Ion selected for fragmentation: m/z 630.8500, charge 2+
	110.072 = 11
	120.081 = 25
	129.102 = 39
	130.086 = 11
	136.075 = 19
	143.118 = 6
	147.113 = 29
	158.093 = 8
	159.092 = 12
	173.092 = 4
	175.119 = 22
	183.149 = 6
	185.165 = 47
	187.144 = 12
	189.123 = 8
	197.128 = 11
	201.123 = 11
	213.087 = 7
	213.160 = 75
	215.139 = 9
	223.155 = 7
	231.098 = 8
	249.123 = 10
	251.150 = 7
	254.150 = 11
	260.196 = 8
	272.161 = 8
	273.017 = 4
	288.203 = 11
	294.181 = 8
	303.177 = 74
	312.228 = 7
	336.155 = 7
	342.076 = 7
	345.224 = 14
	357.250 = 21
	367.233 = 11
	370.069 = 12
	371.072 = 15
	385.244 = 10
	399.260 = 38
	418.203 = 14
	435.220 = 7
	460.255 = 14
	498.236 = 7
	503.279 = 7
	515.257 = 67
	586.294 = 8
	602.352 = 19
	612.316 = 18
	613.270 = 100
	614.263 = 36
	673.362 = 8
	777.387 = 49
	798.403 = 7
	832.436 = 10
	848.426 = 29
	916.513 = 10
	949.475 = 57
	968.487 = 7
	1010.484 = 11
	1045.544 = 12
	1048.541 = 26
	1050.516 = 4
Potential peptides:
- VLVTAYVPN[Deamidated]AGR (confidence 0.99)
PTMs: deamidation on N9
Formula: C57H93N15O17
Calculated monoisotopic mass: 1259.6874 Da
Error: -1.5 ppm
Species: Homo sapiens
Assignments:
ion	m/z
y1 +R	175.119
y3 +AG	303.177
y4 +N[Deamidated]	418.203
y5 +P	515.257
y7 +YV	777.387
y8 +A	848.426
y9 +T	949.475
y10 +V	1048.541
b2 +VL	213.160
b3 +V	312.228
y1-NH3	158.093
a2	185.165
int. TA	173.092
int. VP	197.128
int. VT	201.123
int. PN[Deamidated]	213.087
int. VTA-H2O	254.150
int. VTA	272.161
int. TAY	336.155
int. LVTA	385.244
int. VTAY	435.220
Imm-Y	136.075

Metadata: The sample comes from Homo sapiens. Ion dissociation was performed by HCD.